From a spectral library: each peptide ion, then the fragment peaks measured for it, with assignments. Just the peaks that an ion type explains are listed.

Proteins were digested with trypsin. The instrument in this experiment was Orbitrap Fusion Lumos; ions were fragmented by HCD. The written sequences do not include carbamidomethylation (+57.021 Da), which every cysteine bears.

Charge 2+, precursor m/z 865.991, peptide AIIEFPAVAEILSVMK
    120.081|53 = imm F
    129.103|26 = y1-H2O
    141.103|33 = int. PA-CO
    147.113|25 = y1
    157.134|517 = a2
    169.098|78 = int. PA
    185.129|388 = b2
    199.181|39 = int. II-CO
    215.140|94 = int. IE-CO
    227.176|31 = int. II
    243.135|514 = int. IE
    268.166|78 = int. PAV
    277.119|35 = int. EF
    278.154|58 = y2
    298.214|323 = b3
    314.172|117 = int. AEI
    316.167|27 = int. FPA
    339.204|70 = int. PAVA
    356.219|44 = int. IIE
    390.204|152 = int. IEF
    399.262|126 = a4
    415.235|45 = int. FPAV
    427.257|417 = b4
    464.255|123 = y4
    468.247|126 = int. PAVAE
    546.331|73 = a5
    574.325|58 = b5
    577.339|108 = y5
    579.336|142 = y11²⁺
    581.331|154 = int. PAVAEI
    652.869|97 = y12²⁺
    690.424|85 = y6
    819.467|76 = y7
    841.482|25 = b8
    890.503|211 = y8
    989.571|96 = y9
    1060.609|103 = y10
    1157.661|1000 = y11
    1304.729|176 = y12
    1433.772|99 = y13
    1546.850|29 = y14
Conf.: near certain, 99%